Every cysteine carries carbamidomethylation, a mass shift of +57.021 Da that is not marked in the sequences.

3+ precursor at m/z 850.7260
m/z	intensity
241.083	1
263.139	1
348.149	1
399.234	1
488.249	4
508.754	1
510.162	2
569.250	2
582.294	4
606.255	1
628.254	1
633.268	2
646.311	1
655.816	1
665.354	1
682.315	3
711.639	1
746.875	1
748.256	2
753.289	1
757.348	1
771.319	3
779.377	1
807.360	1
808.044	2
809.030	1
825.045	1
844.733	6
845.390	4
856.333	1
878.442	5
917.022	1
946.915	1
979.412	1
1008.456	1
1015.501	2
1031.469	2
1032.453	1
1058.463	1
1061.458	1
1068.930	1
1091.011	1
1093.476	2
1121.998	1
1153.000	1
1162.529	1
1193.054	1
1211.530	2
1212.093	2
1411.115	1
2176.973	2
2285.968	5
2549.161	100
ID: KPFDPENTEEAEFHVDESTTVK isolated at M+1 [probable]
PTMs: none
Monoisotopic mass: 2548.1605 Da
Share of listed intensity explained: 68%
Backbone bonds with an ion: 8 of 21
Neutral mass: 2549.156 Da (M+1 peak)
Peak assignments:
241.083	1	?
263.139	1	?
348.149	1	?
399.234	1	?
488.249	4	b4
508.754	1	?
510.162	2	?
569.250	2	?
582.294	4	?
606.255	1	?
628.254	1	?
633.268	2	?
646.311	1	y11^2
655.816	1	?
665.354	1	?
682.315	3	?
711.639	1	?
746.875	1	?
748.256	2	?
753.289	1	?
757.348	1	?
771.319	3	?
779.377	1	y7
807.360	1	?
808.044	2	?
809.030	1	?
825.045	1	?
844.733	6	parent-NH3^3
845.390	4	?
856.333	1	?
878.442	5	y8
917.022	1	?
946.915	1	?
979.412	1	?
1008.456	1	?
1015.501	2	y9
1031.469	2	y18^2
1032.453	1	?
1058.463	1	b9
1061.458	1	?
1068.930	1	?
1091.011	1	?
1093.476	2	b19-NH3^2
1121.998	1	?
1153.000	1	?
1162.529	1	y20^2
1193.054	1	?
1211.530	2	?
1212.093	2	?
1411.115	1	?
2176.973	2	y19
2285.968	5	b20-H2O
2549.161	100	parent

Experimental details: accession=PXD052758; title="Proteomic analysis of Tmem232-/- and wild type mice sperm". Organism: Mus musculus. Conditions of this sample: material: sperm from caudal epididymis; time: 8 weeks old; multiplexed genotypes: Tmem232 knockout and wild type. Proteins were proteolysed with trypsin. The peptides were measured on timsTOF Pro. Peaks come from MaxQuant's processed lists, in which most multiply charged fragments are given as 1+.